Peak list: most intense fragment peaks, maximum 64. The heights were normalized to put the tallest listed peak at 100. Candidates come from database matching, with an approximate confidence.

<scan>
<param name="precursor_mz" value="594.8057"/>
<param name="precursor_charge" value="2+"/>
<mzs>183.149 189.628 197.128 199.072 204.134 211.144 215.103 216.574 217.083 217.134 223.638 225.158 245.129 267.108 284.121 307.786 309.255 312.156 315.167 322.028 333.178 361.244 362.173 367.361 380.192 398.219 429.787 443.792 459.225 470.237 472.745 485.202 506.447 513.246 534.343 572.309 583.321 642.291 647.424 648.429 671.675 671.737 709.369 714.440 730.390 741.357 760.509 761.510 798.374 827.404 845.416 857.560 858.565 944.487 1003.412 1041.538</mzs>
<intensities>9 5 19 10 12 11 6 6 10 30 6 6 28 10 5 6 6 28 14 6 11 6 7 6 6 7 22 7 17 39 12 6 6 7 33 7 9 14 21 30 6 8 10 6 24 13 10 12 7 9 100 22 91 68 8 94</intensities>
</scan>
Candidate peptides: {"FPVDFIHEGK": "99%"}
PTMs: none
Theoretical neutral mass: 1187.5975 Da
Error: -0.6 ppm
Cleavages seen: 8 of 9
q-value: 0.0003
Protein match: Acetyl-CoA carboxylase (ACC1, Q00955)
Location: 619-628
Organism: Saccharomyces cerevisiae
Observed mass: 1187.597 Da
Peptide ends: one end was not made by the enzyme
Residues whose order the peaks leave open: G9-K10
Ions assigned:
internal PV	197.128
y2+	204.134
internal VD	215.103
a2+	217.134
b2+	245.129
internal HE	267.108
internal PVD	312.156
y3-H2O+	315.167
y3+	333.178
internal VDF	362.173
internal IHE	380.192
internal FIH	398.219
b4+	459.225
y4+	470.237
y8++	472.745
internal DFIH	513.246
internal PVDFI	572.309
y5+	583.321
internal PVDFIH	709.369
y6+	730.390
y7-H2O+	827.404
y7+	845.416
y8+	944.487
y9+	1041.538

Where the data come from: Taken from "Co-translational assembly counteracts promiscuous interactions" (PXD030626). Biological source: Saccharomyces cerevisiae. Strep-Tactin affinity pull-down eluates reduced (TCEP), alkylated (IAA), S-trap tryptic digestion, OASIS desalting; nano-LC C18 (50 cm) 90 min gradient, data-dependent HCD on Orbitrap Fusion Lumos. Recorded for this sample: material: affinity pull-down eluate. Cleaved with trypsin. The instrument in this experiment was Orbitrap Fusion Lumos. Note that fragments of known charge are reported as if singly charged.